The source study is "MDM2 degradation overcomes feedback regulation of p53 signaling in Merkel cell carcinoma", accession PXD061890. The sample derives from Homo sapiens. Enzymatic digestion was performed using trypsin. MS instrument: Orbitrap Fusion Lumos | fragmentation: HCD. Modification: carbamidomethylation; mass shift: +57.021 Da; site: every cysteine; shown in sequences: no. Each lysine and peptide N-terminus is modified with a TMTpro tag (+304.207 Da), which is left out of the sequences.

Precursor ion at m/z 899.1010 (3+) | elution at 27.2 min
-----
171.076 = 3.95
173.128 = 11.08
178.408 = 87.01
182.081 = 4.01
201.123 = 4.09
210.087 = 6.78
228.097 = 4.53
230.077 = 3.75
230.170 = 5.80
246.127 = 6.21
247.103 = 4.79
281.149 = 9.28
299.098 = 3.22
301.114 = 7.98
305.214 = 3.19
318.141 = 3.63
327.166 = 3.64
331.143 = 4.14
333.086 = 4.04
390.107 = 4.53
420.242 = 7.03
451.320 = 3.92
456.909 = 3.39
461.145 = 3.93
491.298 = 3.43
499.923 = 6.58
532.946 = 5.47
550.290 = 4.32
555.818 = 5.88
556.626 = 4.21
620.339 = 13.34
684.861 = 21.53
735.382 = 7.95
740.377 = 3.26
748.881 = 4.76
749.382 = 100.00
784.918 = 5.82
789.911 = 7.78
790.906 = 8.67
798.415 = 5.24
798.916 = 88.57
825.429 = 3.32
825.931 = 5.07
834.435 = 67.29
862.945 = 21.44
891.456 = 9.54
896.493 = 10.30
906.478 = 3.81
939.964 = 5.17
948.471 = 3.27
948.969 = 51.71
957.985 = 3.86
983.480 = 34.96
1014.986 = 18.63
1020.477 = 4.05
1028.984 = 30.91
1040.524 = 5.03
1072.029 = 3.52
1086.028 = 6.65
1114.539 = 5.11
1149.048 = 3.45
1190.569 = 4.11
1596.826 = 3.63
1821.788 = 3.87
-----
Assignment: DKEEEEEVAGGDCIGSTVY
Certainty: high
Next best: none found
PTMs: only the fixed ones; Molecular formula: C101[13C]14H181N23[15N]4O44S; Error: -0.6 ppm; Explained intensity: 63%; Protein: Protein SAAL1 (SAAL1, Q96ER3); Location: 13-31; Observed mass: 2694.281 Da; Peptide ends: one end was not made by the enzyme; Residues the ladder does not order: K2-E3, I14-T17
Assignments: 173.128 int TV-CO, 182.081 y1, 201.123 int TV, 230.077 int GGD, 281.149 y2, 301.114 int AGGD, 305.214 intact tag, 331.143 int CIG, 333.086 int GDC, 390.107 int GGDC, 420.242 b1, 491.298 b3(2+), 555.818 b4(2+), 620.339 b5(2+), 684.861 b6(2+), 740.377 b7-H2O(2+), 749.382 b7(2+), 789.911 b8-H2O(2+), 798.916 b8(2+), 825.429 b9-H2O(2+), 825.931 b9-H2O(2+) iso1, 834.435 b9(2+), 862.945 b10(2+), 891.456 b11(2+), 939.964 b12-H2O(2+), 948.969 b12(2+), 1020.477 b13-NH3(2+), 1028.984 b13(2+), 1149.048 b16-NH3(2+), 1596.826 b8